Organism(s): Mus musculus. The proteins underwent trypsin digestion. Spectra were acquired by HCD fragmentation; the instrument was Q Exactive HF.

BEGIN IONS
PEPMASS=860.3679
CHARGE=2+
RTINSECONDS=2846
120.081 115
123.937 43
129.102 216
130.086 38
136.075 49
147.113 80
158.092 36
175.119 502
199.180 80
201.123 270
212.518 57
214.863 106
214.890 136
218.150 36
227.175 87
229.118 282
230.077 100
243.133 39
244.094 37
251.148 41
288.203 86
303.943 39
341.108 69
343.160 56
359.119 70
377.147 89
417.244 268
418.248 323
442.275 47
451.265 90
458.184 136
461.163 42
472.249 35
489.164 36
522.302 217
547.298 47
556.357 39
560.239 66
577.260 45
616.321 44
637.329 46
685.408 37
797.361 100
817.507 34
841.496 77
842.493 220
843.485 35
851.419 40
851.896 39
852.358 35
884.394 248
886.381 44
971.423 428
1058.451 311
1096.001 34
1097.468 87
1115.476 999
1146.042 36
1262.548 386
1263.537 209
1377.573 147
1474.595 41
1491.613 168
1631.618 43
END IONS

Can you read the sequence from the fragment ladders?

The precursor sits at m/z 860.3679 with charge 2+, so the neutral mass is 1718.721 Da.

Stepping through the y ions from the C-terminus, beginning from water plus a proton (19.018):
y1 175.119: +156.101 = R
y2 288.203: +113.084 = L/I
y3 451.265: +163.062 = Y
y4 522.302: +71.037 = A
y5 637.329: +115.027 = D
y6 797.361: +160.032 = C(+57.02)
y7 884.394: +87.033 = S
y8 971.423: +87.029 = S
y9 1058.451: +87.028 = S
y10 1115.476: +57.025 = G
y11 1262.548: +147.072 = F
y12 1377.573: +115.025 = D
y13 1491.613: +114.040 = N
Interval from the last y ion to the full peptide (MH+): 228.12 = a gap, perhaps D + L/I, or E + V

Series: b; read from: N-terminus; start: a proton (1.007):
b2 229.118: +228.111 = a gap, perhaps D + L/I, or E + V, or M + P
b3 343.160: +114.042 = N
b4 458.184: +115.024 = D

Partial sequence: {228.111}NDFGSSSC[Carbamidomethyl]DAYLR. Leu and Ile weigh the same, so both are written L.

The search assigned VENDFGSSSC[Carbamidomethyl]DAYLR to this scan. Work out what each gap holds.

VE weighs 228.111, for the gap of 228.111.
Whole peptide: calculated 1718.721 Da, measured 1718.721.

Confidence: 99%
Labelled peaks: 175.12 y1 +R; 288.20 y2 +L; 451.27 y3 +Y; 522.30 y4 +A; 637.33 y5 +D; 797.36 y6 +C[Carbamidomethyl]; 884.39 y7 +S; 971.42 y8 +S; 1058.45 y9 +S; 1115.48 y10 +G; 1262.55 y11 +F; 1377.57 y12 +D; 1491.61 y13 +N; 229.12 b2 +VE; 343.16 b3 +N; 458.18 b4 +D; 158.09 y1-NH3; 1097.47 y10-H2O; 1474.60 y13-NH3; 201.12 a2; 230.08 int. ND; 244.09 int. EN; 341.11 int. END-H2O; 359.12 int. END; 377.15 int. NDF; 120.08 imm(F); 136.08 imm(Y)